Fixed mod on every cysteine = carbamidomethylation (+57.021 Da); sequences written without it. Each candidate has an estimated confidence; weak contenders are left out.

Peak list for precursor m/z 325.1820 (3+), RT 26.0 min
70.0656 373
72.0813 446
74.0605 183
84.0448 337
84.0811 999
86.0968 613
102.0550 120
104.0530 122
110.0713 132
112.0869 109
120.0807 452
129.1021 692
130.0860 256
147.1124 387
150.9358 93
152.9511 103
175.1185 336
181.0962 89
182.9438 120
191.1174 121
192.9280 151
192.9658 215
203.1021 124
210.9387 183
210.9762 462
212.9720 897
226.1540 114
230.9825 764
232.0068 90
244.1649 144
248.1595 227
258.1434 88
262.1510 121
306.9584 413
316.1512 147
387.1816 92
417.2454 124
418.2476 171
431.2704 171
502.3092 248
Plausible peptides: {"KPESNAVTK": "fairly high, 90%"}
PTMs: none | Matched intensity: 38%
Interpreted peaks: 84.0811 [immonium K-17] | 129.1021 [y1-18] | 72.0813 [immonium V] | 147.1124 [y1] | 70.0656 [immonium P] | 84.0448 [immonium E-18] | 130.0860 [y1-17] | 248.1595 [y2] | 74.0605 [y1^2+] | 102.0550 [immonium E] | 226.1540 [b2] | 258.1434 [y5-17^2+]

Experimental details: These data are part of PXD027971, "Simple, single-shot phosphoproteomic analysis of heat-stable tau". The study covers Macaca mulatta and Rattus norvegicus. Enzymatic digestion was performed using trypsin. Instrument = Q Exactive.